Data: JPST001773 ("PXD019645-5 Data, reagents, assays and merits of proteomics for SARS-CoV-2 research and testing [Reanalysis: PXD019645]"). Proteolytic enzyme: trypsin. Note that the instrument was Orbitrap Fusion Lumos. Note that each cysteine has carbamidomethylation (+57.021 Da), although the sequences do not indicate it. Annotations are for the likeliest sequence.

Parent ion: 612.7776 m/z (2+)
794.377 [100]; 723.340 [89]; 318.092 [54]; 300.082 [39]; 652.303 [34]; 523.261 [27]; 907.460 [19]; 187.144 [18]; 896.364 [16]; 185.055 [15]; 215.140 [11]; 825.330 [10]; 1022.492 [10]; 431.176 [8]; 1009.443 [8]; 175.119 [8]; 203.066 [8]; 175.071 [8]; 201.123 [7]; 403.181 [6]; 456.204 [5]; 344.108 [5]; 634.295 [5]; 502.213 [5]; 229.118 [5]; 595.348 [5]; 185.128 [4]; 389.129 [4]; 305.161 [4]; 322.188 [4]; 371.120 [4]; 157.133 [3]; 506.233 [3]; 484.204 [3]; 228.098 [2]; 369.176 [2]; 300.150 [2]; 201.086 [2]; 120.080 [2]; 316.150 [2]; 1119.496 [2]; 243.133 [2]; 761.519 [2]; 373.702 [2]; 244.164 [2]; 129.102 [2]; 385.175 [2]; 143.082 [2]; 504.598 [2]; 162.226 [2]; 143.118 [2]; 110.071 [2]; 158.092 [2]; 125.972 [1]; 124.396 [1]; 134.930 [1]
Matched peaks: 175.12 [y1], 322.19 [y2], 523.26 [y4], 652.30 [y5], 723.34 [y6], 794.38 [y7], 907.46 [y8], 1022.49 [y9], 203.07 [b2], 318.09 [b3], 431.18 [b4], 502.21 [b5], 158.09 [y1-NH3], 305.16 [y2-NH3], 506.23 [y4-NH3], 634.30 [y5-H2O], 185.06 [b2-H2O], 300.08 [b3-H2O], 484.20 [b5-H2O], 175.07 [a2], 403.18 [a4], 143.08 [internal AA], 157.13 [internal LA-CO], 185.13 [internal LA], 201.09 [internal AE], 201.12 [internal DL-CO], 229.12 [internal DL], 316.15 [internal SDL], 120.08 [imm. F]
Putative IDs:
1) DSDLAAESNFR (99%)
Elemental formula: C50H77N15O21
Monoisotopic mass: 1223.5418 Da
Bonds covered: 8 of 10
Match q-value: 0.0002
Precursor neutral mass: 1223.541 Da
Residues the ladder does not order: D1-S2, S8-N9